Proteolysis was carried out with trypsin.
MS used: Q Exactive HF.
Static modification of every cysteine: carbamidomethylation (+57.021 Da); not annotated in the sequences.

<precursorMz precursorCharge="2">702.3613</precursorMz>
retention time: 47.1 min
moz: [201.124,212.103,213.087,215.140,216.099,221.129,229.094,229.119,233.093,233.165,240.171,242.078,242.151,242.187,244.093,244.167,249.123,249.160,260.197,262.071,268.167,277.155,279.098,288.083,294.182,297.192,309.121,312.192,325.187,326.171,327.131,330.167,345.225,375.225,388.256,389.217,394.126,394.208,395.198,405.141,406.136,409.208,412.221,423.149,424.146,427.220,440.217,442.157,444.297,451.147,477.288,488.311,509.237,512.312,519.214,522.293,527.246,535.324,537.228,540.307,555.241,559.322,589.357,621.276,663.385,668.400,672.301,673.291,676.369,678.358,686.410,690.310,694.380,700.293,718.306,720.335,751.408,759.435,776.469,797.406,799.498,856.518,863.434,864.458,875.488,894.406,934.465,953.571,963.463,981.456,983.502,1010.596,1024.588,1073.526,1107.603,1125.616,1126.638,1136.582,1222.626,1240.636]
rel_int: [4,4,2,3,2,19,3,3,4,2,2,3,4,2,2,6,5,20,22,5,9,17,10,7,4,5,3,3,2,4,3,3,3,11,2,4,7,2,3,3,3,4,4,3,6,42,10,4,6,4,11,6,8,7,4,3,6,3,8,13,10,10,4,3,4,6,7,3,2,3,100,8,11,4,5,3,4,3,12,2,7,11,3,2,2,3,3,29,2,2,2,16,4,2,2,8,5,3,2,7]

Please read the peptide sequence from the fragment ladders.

The precursor appears at m/z 702.3613 with charge 2+; its neutral mass is 1402.708 Da.

Start at 19.018 (water plus a proton) and follow the y series from the C-terminus:
y2 260.197: +241.179 = a gap that could be K + L/I
y3 375.225: +115.028 = D
y4 488.311: +113.086 = L/I
y5 589.357: +101.046 = T
y6 686.410: +97.053 = P
y7 799.498: +113.088 = L/I
y8 856.518: +57.020 = G
y9 953.571: +97.053 = P
y10 1010.596: +57.025 = G
y11 1125.616: +115.020 = perhaps D
y12 1240.636: +115.020 = perhaps D
From the last y ion to the whole peptide (MH+): 163.08 = Y

Starting from a proton (1.007), the b series reads from the N-terminus:
b2 279.098: +278.091 = a gap that could be D + Y, or F + M, or M + M(+15.99)
b3 394.126: +115.028 = perhaps D
b4 451.147: +57.021 = G
b 718.306: +267.159 = a gap (residues unknown)

Together the steps give Y[115.020 Da][115.028 Da]GPGLPTLD[241.179 Da], with each open stretch written as its mass. Each L may be isoleucine.

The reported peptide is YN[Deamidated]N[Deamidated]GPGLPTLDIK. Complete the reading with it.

115.020 Da is N[Deamidated], whose residues add up to 115.027.
115.028 Da is N[Deamidated], whose residues add up to 115.027.
241.179 Da is IK, whose residues add up to 241.179.
The peptide's calculated mass is 1402.698 Da.

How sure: 98%
What each peak is:
y6	686.410
internal-PTLD	427.220
y9	953.571
y2	260.197
y10	1010.596
internal-PTLDI	540.307
y8	856.518
y9^2+	477.288
y3	375.225
b2	279.098
internal-PGL	268.167
y11	1125.616
a7	690.310
internal-N[Deamidated]N[Deamidated]G	288.083
b3	394.126
y12	1240.636
y7	799.498
y4	488.311
y6-H2O	668.400
b7	718.306
b2-NH3	262.071
internal-LPT-H2O	294.182
y5	589.357
internal-LD-CO	201.124
b4	451.147
b7-H2O	700.293
internal-GPG	212.103
internal-N[Deamidated]GPG	327.131
a4	423.149
internal-LD	229.119
internal-TL	215.140
internal-LPT	312.192
internal-TLD	330.167
y2-H2O	242.187
y12-H2O	1222.626
internal-GPGL	325.187
y11-H2O	1107.603